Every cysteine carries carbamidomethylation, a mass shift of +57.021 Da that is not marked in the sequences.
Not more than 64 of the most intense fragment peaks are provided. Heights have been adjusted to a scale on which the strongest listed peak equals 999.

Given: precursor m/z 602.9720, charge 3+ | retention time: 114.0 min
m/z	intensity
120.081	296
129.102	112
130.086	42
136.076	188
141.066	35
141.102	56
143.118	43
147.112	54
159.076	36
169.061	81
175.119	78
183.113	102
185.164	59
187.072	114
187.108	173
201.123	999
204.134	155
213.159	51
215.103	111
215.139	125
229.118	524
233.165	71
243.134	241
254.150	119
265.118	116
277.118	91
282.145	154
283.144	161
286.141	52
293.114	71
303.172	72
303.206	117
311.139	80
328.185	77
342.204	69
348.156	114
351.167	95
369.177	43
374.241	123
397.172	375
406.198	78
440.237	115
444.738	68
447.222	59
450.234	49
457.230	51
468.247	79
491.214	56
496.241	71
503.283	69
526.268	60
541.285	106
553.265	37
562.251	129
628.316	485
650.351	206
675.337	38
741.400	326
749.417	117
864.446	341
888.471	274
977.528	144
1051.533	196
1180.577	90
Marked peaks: 120.081 imm F, 136.076 imm Y, 159.076 a2, 169.061 b2-H2O, 175.119 y1, 187.072 b2, 282.145 b3-H2O, 286.141 int(GLD), 328.185 int(LDV), 342.204 int(VLE), 397.172 b4-H2O, 406.198 int(LEY), 440.237 y4, 444.738 y8^2+, 457.230 int(DVLE), 496.241 b5-H2O, 526.268 y9^2+, 541.285 y5, 553.265 int(LEYF), 628.316 y6, 741.400 y7, 888.471 y8, 1051.533 y9, 1180.577 y10
Call: EGLDVLEYFISTHGAR, high, 99%
Monoisotopic mass: 1805.8948 Da | Mass error: -0.4 ppm | Intensity explained: 39% | Bonds covered: 9 of 15 | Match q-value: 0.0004 | Residues the ladder does not order: E1-G2, L3-L6, H13-A15

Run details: The sample: organism: Clostridium kluyveri-dominated enrichment culture; material: cell pellet; medium: mineral medium. The digestion used trypsin. Data were collected with HCD fragmentation on Q Exactive.